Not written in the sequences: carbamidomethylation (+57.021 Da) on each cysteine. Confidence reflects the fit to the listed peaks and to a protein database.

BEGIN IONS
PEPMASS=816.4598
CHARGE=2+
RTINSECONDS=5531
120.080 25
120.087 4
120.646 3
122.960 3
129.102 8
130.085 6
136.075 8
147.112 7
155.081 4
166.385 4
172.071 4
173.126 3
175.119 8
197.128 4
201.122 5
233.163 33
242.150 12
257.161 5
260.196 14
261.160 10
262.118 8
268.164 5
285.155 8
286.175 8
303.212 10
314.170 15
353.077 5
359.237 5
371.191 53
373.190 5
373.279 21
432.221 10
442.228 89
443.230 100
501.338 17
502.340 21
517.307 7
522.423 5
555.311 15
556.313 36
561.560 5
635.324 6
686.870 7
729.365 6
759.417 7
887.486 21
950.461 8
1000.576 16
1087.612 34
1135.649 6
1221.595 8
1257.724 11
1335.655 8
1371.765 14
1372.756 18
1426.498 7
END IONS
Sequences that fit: {"FINGLSLAGIEVDRK": "99%"}
PTMs: none
Chemical formula: C73H122N20O22
Calculated mass: 1630.9043 Da
Matched intensity: 36%
Bonds covered: 9 of 14
Precursor neutral mass: 1630.905 Da
Residues whose order the peaks leave open: F1-I2, A8-E11, V12-D13
Peak assignments: 371.19 -> internal AGIE; 1087.61 -> y10; 233.16 -> a2; 120.08 -> imm F; 887.49 -> y8; 1000.58 -> y9; 1371.77 -> y13; 242.15 -> internal LAG; 1257.72 -> y12; 303.21 -> y2; 432.22 -> b4; 261.16 -> b2; 129.10 -> y1-H2O; 285.16 -> internal ING; 147.11 -> y1; 517.31 -> y4; 130.09 -> y1-NH3

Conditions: enzyme=trypsin. These are HCD spectra acquired on Q Exactive.